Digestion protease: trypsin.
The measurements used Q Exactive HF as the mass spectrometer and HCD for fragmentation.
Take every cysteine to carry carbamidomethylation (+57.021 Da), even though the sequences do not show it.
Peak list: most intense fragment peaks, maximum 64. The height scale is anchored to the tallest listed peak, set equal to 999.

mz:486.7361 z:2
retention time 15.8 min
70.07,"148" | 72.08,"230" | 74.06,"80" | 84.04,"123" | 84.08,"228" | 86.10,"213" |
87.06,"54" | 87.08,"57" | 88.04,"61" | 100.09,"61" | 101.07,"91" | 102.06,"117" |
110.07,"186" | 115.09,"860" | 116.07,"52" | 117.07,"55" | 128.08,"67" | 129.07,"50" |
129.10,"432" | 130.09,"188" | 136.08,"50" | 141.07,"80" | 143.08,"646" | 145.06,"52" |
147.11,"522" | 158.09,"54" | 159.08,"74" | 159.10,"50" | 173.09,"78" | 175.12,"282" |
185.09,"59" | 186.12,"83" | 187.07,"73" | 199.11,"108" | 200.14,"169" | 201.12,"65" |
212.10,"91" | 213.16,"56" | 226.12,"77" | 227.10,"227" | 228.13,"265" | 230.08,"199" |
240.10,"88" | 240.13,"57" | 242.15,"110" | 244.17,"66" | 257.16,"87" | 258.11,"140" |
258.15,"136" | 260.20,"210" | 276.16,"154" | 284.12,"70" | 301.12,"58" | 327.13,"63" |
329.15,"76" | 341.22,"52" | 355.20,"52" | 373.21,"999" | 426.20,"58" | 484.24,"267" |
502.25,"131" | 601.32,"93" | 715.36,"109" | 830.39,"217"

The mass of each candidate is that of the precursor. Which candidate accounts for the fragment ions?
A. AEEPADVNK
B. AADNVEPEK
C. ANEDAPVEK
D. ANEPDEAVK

B, sequence AADNVEPEK. Matches (b and y ions) = 1 for A, 9 for B, 2 for C and 1 for D.

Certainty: firm
Peak annotations: 373.21 is y3, 115.09 is a2, 143.08 is b2, 147.11 is y1, 129.10 is y1-H2O, 484.24 is y4-H2O, 72.08 is immonium V, 84.08 is immonium K-NH3, 227.10 is int EP, 830.39 is y7, 230.08 is int DN, 130.09 is y1-NH3, 276.16 is y2, 70.07 is immonium P, 258.11 is b3, 258.15 is y2-H2O, 502.25 is y4, 84.04 is immonium E-H2O, 102.06 is immonium E, 715.36 is y6, 199.11 is int EP-CO, 601.32 is y5, 240.10 is b3-H2O, 329.15 is int DNV, 159.08 is int AD-CO, 187.07 is int AD, 88.04 is immonium D, 301.12 is int ADN, 87.06 is immonium N, 355.20 is y3-H2O